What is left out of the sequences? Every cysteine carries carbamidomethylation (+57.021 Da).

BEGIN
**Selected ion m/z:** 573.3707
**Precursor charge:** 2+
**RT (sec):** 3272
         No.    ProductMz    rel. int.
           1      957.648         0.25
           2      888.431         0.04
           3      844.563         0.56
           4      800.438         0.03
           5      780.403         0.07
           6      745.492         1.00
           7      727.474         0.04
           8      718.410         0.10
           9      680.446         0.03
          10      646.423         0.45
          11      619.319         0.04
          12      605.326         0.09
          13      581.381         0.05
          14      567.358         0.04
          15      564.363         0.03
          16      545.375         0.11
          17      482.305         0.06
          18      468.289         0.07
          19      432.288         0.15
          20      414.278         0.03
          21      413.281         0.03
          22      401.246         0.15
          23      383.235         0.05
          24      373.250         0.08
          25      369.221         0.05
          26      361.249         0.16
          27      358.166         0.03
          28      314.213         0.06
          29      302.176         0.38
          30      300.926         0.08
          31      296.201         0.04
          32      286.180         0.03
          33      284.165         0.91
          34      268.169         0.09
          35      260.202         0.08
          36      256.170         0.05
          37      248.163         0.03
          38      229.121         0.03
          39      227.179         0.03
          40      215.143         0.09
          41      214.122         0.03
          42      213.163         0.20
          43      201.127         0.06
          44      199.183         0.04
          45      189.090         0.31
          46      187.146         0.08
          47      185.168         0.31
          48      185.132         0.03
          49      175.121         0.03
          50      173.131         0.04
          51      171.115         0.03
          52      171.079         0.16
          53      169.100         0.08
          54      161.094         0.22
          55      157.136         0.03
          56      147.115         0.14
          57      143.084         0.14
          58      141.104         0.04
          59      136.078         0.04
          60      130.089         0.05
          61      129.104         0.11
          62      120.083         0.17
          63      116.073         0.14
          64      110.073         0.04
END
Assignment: STLVVTIATLK
Assignment confidence: 99%
Competing matches: none
Chemical formula: C52H96N12O16 | Calculated monoisotopic mass: 1144.7067 Da | Error: +17.5 ppm | Explained intensity: 79% | Precursor neutral mass: 1144.727 Da | Residues whose order the peaks leave open: S1-T2
Peak labels: 129.10 (y1-H2O) | 130.09 (y1-NH3) | 147.12 (y1) | 157.14 (IA-CO internal) | 161.09 (a2) | 171.08 (b2-H2O) | 173.13 (VT-CO internal) | 185.13 (IA internal) | 185.17 (LV-CO internal) | 187.15 (TL-CO internal) | 189.09 (b2) | 201.13 (VT internal) | 213.16 (LV internal) | 215.14 (TL internal) | 260.20 (y2) | 268.17 (TIA-H2O internal) | 284.17 (b3-H2O) | 286.18 (TIA internal) | 296.20 (TLV-H2O internal) | 302.18 (b3) | 314.21 (TLV internal) | 361.25 (y3) | 373.25 (y7++) | 383.24 (b4-H2O) | 401.25 (b4) | 413.28 (TLVV internal) | 414.28 (y4-H2O) | 432.29 (y4) | 482.31 (b5-H2O) | 545.38 (y5) | 564.36 (precursor-H2O++) | 646.42 (y6) | 745.49 (y7) | 844.56 (y8) | 957.65 (y9)

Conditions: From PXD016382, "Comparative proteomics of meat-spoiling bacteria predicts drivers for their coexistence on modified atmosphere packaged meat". Experimental condition: material: bacterial cells; medium: meat simulation medium; time: exponential growth phase. Digestion enzyme: trypsin. Measured on Q Exactive HF-X (HCD).